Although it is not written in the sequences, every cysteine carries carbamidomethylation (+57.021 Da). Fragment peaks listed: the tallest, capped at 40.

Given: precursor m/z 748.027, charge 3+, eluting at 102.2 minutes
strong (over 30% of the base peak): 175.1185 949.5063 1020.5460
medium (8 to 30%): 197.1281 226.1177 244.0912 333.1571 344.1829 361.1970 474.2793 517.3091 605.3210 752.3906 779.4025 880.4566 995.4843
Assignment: DKAQTLEEFGQDQFMLWR
Estimated probability: 0.85
Next best: DKAQTLEEFGNEQFMLWR, 0.05
More than one peptide fits the precursor and some of the fragments.
Formula: C100H148N26O31S
Theoretical neutral mass: 2241.0525 Da
Intensity explained: 59%
Measured neutral mass: 2241.059 Da
Order not fixed by the main ion series: D1-Q11
Interpreted peaks (first sequence): 175.12 [y1] | 226.12 [b2-H2O] | 244.09 [internal QD] | 333.16 [internal FGQ] | 344.18 [internal TLE] | 361.20 [y2] | 474.28 [y3] | 605.32 [y4] | 752.39 [y5] | 880.46 [y6] | 995.48 [y7]
Apparently also in the isolation window: GGVGGFAGLFDASALR/2 at m/z 747.89, with 517.31 [y5] | 779.40 [y7] | 949.51 [y9] | 1020.55 [y10]

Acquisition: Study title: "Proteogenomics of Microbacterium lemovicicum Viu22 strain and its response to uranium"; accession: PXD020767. Organism of origin: Microbacterium sp. LEw-1055. The sample: strain: Viu22. The proteins were cleaved with trypsin. The instrument in this experiment was Q Exactive HF.